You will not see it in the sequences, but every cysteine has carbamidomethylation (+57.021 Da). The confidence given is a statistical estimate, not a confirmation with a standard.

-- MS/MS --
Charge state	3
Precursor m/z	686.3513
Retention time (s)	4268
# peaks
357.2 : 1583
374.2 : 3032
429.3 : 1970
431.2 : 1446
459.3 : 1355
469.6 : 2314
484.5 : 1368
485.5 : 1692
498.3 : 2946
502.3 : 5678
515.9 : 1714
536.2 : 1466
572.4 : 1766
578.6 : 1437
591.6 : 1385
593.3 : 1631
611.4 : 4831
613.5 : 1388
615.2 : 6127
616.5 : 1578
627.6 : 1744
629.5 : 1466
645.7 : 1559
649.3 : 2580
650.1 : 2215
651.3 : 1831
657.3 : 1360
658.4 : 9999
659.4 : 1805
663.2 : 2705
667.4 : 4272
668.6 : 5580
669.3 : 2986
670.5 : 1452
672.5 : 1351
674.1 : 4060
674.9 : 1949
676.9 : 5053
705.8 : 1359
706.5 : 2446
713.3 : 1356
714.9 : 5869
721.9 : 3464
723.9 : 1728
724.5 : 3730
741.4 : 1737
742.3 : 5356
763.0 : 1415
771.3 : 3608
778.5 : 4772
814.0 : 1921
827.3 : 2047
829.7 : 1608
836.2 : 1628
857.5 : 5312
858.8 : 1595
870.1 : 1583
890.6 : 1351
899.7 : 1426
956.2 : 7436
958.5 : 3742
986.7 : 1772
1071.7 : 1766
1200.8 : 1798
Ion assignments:
mz,ion
357.2,y3-NH3
374.2,y3
429.3,y7^2+
502.3,y4
536.2,b10^2+
615.2,y10^2+ or y5
714.9,y12^2+
721.9,b13^2+
742.3,b7
771.3,y13^2+
778.5,b14^2+
836.2,y14^2+
857.5,y7
890.6,b16-H2O^2+
899.7,b16^2+
956.2,b17^2+
958.5,b9
986.7,y8
1071.7,b10
Best hit: EGAEQ(+0.98)IISEIQ(+0.98)NQLQNLK [fairly high]; else EGAEQ(+0.98)IISEIQNQ(+0.98)LQNLK [very low]
These differ only in where the modification sits.
PTMs: deamidation on Q5 and deamidation on Q11; Molecular formula: C87H145N23O34; Error: -0.2 ppm; Matched intensity: 39%; Cleavages seen: 12 of 17; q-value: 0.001; Organism: Bacillus subtilis; Observed mass: 2056.032 Da

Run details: Species: Bacillus subtilis subsp. subtilis str. 168. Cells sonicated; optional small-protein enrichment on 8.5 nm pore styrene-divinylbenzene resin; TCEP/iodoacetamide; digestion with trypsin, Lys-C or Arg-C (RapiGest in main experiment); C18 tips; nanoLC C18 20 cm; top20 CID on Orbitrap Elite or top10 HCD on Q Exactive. Sample conditions: strain: 168 trp+; material: cells (intracellular proteins); extract: Lys-C digest; method: LTQ Orbitrap Elite, CID. The digestion used trypsin. Fragmentation was carried out by CID. Fragment m/z values are accurate only to about 0.5.